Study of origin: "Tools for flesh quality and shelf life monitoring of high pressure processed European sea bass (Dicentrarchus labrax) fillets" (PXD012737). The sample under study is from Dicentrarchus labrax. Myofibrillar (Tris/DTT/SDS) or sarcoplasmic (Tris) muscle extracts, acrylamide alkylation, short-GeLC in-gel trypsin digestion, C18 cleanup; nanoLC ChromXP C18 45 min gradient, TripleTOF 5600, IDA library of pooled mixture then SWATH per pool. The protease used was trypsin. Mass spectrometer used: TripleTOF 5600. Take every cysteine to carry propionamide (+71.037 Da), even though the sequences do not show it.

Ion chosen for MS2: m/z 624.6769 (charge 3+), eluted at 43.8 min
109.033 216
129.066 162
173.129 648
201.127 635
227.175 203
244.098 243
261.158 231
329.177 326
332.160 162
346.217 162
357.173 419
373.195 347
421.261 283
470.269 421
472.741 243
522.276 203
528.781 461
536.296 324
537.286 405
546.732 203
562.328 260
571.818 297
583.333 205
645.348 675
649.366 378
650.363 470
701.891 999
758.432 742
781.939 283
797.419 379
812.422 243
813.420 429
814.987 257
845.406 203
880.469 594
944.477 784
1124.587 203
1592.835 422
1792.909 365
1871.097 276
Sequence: GADILIFVVPHQFIM[+15.9949]R 99%
Mods: oxidation on M15
Elemental formula: C88H138N22O21S
Monoisotopic mass: 1871.0128 Da
Share of listed intensity explained: 37%
Residues the ladder does not order: G1-A2, P10-R16
Explained peaks:
| m/z | ion |
|---|---|
| 701.89 | y11++ |
| 944.48 | y7 |
| 758.43 | y12++ |
| 645.35 | y10++ |
| 470.27 | b5 |
| 357.17 | b4 |
| 571.82 | y9++ |
| 814.99 | y13++ |
| 472.74 | y7++ |
| 583.33 | b6 |
| 522.28 | y8++ |
| 129.07 | b2 |